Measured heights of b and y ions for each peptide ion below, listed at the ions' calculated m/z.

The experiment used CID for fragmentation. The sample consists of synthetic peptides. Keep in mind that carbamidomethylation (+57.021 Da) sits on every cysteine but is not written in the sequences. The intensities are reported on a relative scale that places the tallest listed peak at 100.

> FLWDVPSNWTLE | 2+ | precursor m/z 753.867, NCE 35
261.145	2	y2
261.160	2	b2
362.192	2	y3
447.239	2	b3
548.271	2	y4
562.266	4	b4
661.334	74	b5
662.314	20	y5
845.419	4	b7
846.399	100	y7
945.468	2	y8
959.462	2	b8
1060.495	2	y9
1145.542	1	b9
1246.574	4	y10
1246.589	4	b10
1359.658	3	y11
1359.673	3	b11

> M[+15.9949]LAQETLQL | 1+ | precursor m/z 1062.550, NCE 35
332.164	2	b3
373.245	1	y3
460.222	5	b4
474.292	1	y4
589.265	16	b5
603.335	4	y5
690.313	16	b6
731.393	11	y6
802.430	9	y7
803.397	70	b7
915.515	1	y8
931.455	100	b8

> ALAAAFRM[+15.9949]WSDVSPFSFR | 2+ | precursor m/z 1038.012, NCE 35
322.187	1	y2
327.203	1	b4
398.240	1	b5
409.219	1	y3
521.254	1	y9^2+
545.308	1	b6
556.288	3	y4
561.282	1	b10^2+
614.293	1	y10^2+
653.341	9	y5
668.329	1	b12^2+
701.409	8	b7
740.373	9	y6
760.372	2	b14^2+
839.396	100	y13^2+
839.441	100	y7
848.445	4	b8
874.914	4	y14^2+
877.422	3	b16^2+
910.433	4	y15^2+
945.951	5	y16^2+
954.468	4	y8
1002.493	5	y17^2+
1041.500	2	y9
1121.556	4	b10
1227.579	5	y10
1236.583	56	b11
1335.651	7	b12
1374.615	6	y11
1422.683	8	b13
1519.736	1	b14
1530.716	1	y12
1666.805	2	b15
1677.784	1	y13
1753.837	1	b16
1819.858	1	y15
1900.905	5	b17

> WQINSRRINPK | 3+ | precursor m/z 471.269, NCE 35
147.113	4	y1
236.150	1	y4^2+
244.166	7	y2
314.200	2	y5^2+
315.145	11	b2
358.208	3	y3
393.206	1	b6^2+
428.229	6	b3
435.767	2	y7^2+
492.789	7	y8^2+
527.799	7	b8^2+
542.272	1	b4
549.331	100	y9^2+
584.820	39	b9^2+
613.360	77	y10^2+
629.304	5	b5
633.347	24	b10^2+
783.495	1	y6
785.405	1	b6

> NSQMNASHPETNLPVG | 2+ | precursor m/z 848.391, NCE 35
272.160	23	y3
330.141	2	b3
385.245	3	y4
461.181	1	b4
482.248	1	y9^2+
484.206	1	b9^2+
499.287	1	y5
561.283	1	y11^2+
575.224	1	b5
599.251	1	b11^2+
600.335	2	y6
618.304	1	y12^2+
646.261	4	b6
656.273	4	b12^2+
712.815	29	b13^2+
729.378	2	y7
733.293	3	b7
747.854	4	y14^2+
761.341	18	b14^2+
791.370	2	y15^2+
810.875	69	b15^2+
826.430	16	y8
870.352	10	b8
963.489	4	y9
967.405	1	b9
1050.521	6	y10
1096.448	6	b10
1121.559	5	y11
1197.495	5	b11
1235.601	6	y12
1311.538	10	b12
1366.642	2	y13
1424.622	100	b13
1494.701	1	y14
1521.675	1	b14

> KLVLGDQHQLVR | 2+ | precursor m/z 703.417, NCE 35
242.186	2	b2
274.187	6	y2
313.697	3	b6^2+
341.255	10	b3
387.271	12	y3
446.256	1	b8^2+
448.241	2	y7^2+
454.339	21	b4
476.752	7	y8^2+
510.285	1	b9^2+
511.360	10	b5
515.330	19	y4
533.294	16	y9^2+
582.828	36	y10^2+
616.362	4	b11^2+
626.387	43	b6
639.370	52	y11^2+
652.389	22	y5
754.446	4	b7
780.448	66	y6
891.505	16	b8
895.474	19	y7
952.496	100	y8
1019.563	9	b9
1065.580	67	y9
1132.647	7	b10
1164.648	24	y10
1231.716	17	b11
1277.732	6	y11

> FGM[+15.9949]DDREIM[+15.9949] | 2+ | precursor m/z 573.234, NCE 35
166.053	12	y1
205.097	4	b2
279.137	12	y2
340.158	1	y5^2+
352.133	8	b3
397.671	1	y6^2+
408.180	1	y3
434.169	6	b7^2+
467.159	16	b4
471.189	35	y7^2+
490.711	19	b8^2+
499.700	16	y8^2+
564.281	69	y4
582.186	4	b5
679.308	20	y5
738.288	6	b6
794.335	37	y6
867.330	20	b7
941.370	8	y7
980.414	100	b8
998.392	10	y8

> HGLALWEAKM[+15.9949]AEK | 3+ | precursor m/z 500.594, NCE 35
147.113	6	y1
195.088	10	b2
246.650	1	b5^2+
276.155	3	y2
308.172	5	b3
311.665	3	y5^2+
339.690	7	b6^2+
347.184	46	y6^2+
347.193	46	y3
379.209	13	b4
404.211	3	b7^2+
411.705	10	y7^2+
492.293	59	b5
494.228	49	y4
504.745	2	y8^2+
561.287	8	y9^2+
577.295	4	b10^2+
596.805	15	y10^2+
612.813	9	b11^2+
622.323	21	y5
653.347	29	y11^2+
677.335	33	b12^2+
678.372	37	b6
681.858	100	y12^2+
693.360	29	y6
807.415	35	b7
822.403	14	y7
878.452	14	b8
1006.547	3	b9
1008.482	5	y8
1121.566	1	y9
1153.582	1	b10

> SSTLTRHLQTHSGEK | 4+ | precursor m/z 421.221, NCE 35
147.113	6	y1
167.092	1	y3^2+
175.071	5	b2
186.427	1	y5^3+
210.608	2	y4^2+
220.110	1	y6^3+
276.119	1	b3
276.155	1	y2
279.138	1	y5^2+
299.503	1	b8^3+
300.491	1	y8^3+
323.680	1	b6^2+
333.177	3	y3
342.189	1	b9^3+
346.177	1	y9^3+
375.872	2	b10^3+
389.203	2	b4
392.209	5	b7^2+
393.691	2	y7^2+
398.211	4	y10^3+
431.893	12	y11^3+
448.751	3	b8^2+
450.233	7	y8^2+
450.569	7	b12^3+
469.576	48	b13^3+
469.588	48	y12^3+
490.251	1	b5
503.271	100	y13^3+
512.590	20	b14^3+
512.780	20	b9^2+
518.762	18	y9^2+
532.281	38	y14^3+
557.268	2	y5
563.304	1	b10^2+
596.813	1	y10^2+
631.834	2	b11^2+
646.352	1	b6
647.337	4	y11^2+
658.315	2	y6
675.350	1	b12^2+
703.860	1	b13^2+
703.879	1	y12^2+
754.402	1	y13^2+
768.382	1	b14^2+
783.411	1	b7
786.374	1	y7
797.918	1	y14^2+
899.458	1	y8
1024.553	1	b9

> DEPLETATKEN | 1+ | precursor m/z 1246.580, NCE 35
390.198	3	y3
455.214	1	b4
491.246	8	y4
562.283	5	y5
584.256	3	b5
663.331	12	y6
685.304	6	b6
756.341	12	b7
792.373	5	y7
857.389	23	b8
905.457	1	y8
985.484	22	b9
1002.510	49	y9
1114.526	100	b10
1131.553	37	y10

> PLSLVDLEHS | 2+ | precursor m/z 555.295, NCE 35
211.144	26	b2
243.109	7	y2
298.176	14	b3
350.169	1	y6^2+
372.151	3	y3
411.260	13	b4
450.227	2	y8^2+
485.235	17	y4
502.774	43	b9^2+
506.769	2	y9^2+
510.329	18	b5
600.262	32	y5
625.356	12	b6
699.331	35	y6
738.440	2	b7
812.415	14	y7
867.482	5	b8
899.447	100	y8
1004.541	1	b9
1012.531	7	y9

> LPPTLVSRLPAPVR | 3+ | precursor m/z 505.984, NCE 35
175.119	1	y1
211.144	6	b2
221.642	1	y4^2+
270.169	1	y5^2+
274.187	1	y2
308.197	1	b3
326.711	1	y6^2+
371.240	1	y3
404.761	1	y7^2+
409.245	1	b4
432.769	3	b8^2+
442.277	1	y4
448.277	1	y8^2+
489.311	10	b9^2+
497.811	4	y9^2+
522.329	1	b5
537.837	1	b10^2+
539.330	8	y5
554.353	1	y10^2+
573.356	1	b11^2+
604.877	2	y11^2+
621.397	1	b6
652.414	1	y6
653.404	100	y12^2+
671.416	1	b13^2+
701.930	3	y13^2+
708.429	1	b7
808.515	1	y7
864.530	1	b8
895.547	1	y8
977.614	1	b9

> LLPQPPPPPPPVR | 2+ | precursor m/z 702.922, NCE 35
227.175	1	b2
324.228	1	b3
331.703	1	y6^2+
371.240	1	y3
380.229	3	y7^2+
428.756	1	y8^2+
452.287	6	b4
468.293	1	y4
477.282	60	y9^2+
549.340	2	b5
565.346	1	y5
589.838	100	y11^2+
646.380	2	y12^2+
646.392	2	b6
662.398	1	y6
743.445	1	b7
759.451	1	y7
840.498	1	b8
856.504	4	y8
937.551	1	b9
953.557	33	y9
1034.603	1	b10
1081.615	1	y10
1178.668	1	y11
1230.724	1	b12